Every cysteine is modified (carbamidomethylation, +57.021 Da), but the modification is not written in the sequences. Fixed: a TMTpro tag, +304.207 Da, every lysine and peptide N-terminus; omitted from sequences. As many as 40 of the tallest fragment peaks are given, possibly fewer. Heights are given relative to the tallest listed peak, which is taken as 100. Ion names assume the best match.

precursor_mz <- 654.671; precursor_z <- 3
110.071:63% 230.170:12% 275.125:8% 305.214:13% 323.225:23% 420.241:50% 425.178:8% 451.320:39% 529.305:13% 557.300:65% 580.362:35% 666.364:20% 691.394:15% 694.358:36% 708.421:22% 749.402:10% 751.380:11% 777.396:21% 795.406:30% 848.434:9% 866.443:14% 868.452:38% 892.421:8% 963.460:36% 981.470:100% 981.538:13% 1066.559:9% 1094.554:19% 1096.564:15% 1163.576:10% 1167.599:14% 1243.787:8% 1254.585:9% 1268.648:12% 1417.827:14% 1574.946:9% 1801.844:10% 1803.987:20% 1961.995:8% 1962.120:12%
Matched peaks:
mz,ion
110.071,immonium H
275.125,internal HH
305.214,intact tag
420.241,b1
425.178,internal HTAD
451.320,y1
529.305,a2
557.300,b2
580.362,y2
666.364,a3
691.394,y3-NH3
694.358,b3
708.421,y3
777.396,b4-H2O
795.406,b4
848.434,b5-H2O
866.443,b5
868.452,y4
963.460,b6-H2O
981.470,b6
981.538,y5
1066.559,a7
1094.554,b7
1096.564,y6
1167.599,y7
1254.585,b8
1268.648,y8
1961.995,precursor
Best match: DHHTADLCQQ[Deamidated]K
Reliability: near certain
PTMs: deamidation on Q10 | Matched intensity: 83% | Bond coverage: 10 of 10 | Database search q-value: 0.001 | Precursor neutral mass: 1960.991 Da | Order taken from the database: none

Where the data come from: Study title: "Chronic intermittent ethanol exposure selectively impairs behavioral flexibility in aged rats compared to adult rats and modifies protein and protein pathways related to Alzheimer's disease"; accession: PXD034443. In terms of species, the sample is from Rattus norvegicus. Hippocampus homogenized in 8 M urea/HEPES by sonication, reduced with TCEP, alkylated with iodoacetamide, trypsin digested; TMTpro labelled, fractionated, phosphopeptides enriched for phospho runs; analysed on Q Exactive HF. Sample conditions: material: hippocampus; time: aged (70 weeks old at start); tmt mix: ethanol gavage and water gavage rats; fraction: 14. The digest was prepared with trypsin. Data acquired on Q Exactive HF.